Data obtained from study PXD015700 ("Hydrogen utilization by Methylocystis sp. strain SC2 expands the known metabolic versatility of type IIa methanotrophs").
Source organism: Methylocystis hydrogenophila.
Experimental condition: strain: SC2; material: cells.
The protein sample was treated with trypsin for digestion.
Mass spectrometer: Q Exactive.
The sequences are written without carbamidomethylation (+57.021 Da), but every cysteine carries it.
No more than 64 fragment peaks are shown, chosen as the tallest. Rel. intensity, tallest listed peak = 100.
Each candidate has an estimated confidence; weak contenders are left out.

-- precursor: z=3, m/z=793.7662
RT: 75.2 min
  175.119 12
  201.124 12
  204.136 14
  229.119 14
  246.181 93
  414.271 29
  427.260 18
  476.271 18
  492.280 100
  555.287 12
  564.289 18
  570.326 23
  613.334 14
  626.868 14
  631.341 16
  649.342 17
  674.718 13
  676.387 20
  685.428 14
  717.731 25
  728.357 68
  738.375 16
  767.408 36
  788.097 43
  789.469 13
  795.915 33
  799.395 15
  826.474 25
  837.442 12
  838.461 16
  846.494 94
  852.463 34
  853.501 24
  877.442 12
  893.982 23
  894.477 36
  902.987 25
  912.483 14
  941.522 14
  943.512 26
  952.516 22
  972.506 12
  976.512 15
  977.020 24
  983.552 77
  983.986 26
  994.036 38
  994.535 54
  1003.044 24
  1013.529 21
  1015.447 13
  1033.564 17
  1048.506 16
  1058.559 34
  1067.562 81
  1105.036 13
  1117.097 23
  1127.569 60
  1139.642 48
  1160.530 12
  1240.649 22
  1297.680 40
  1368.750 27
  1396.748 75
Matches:
1. LDEVRDALTNIGVHGLTVTEVK - near certain
Modifications: none
Chemical formula: C103H175N29O35
Bonds covered: 19 of 21
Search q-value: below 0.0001
Order not fixed by the main ion series: L1-D2, V4-R5
Ions assigned: 492.28 is y9^2 | 846.49 is y8 | 246.18 is y2 | 1067.56 is b20^2 | 983.55 is y9 | 1396.75 is b13 | 728.36 is b6 | 1127.57 is b10 | 994.54 is b19-NH3^2 | 1139.64 is y11 | 788.10 is parent-NH3^3 | 1297.68 is b12 | 994.04 is b19-H2O^2 | 894.48 is b8-H2O | 767.41 is b14^2 | 1058.56 is b20-H2O^2 | 852.46 is b16^2 | 795.92 is b15^2 | 1368.75 is a13 | 943.51 is b18-H2O^2 | 826.47 is y16^2 | 902.99 is b17^2 | 717.73 is y20^3 | 1003.04 is b19^2 | 570.33 is y11^2 | 893.98 is b17-H2O^2 | 1117.10 is b21^2 | 952.52 is b18^2 | 1240.65 is b11 | 1013.53 is b9 | 676.39 is y6 | 564.29 is b10^2 | 476.27 is y4 | 649.34 is b12^2 | 799.40 is b7 | 613.33 is b5 | 229.12 is b2 | 912.48 is b8 | 626.87 is y12^2 | 789.47 is y7 | 674.72 is y19^3 | 201.12 is a2 | 555.29 is b10-H2O^2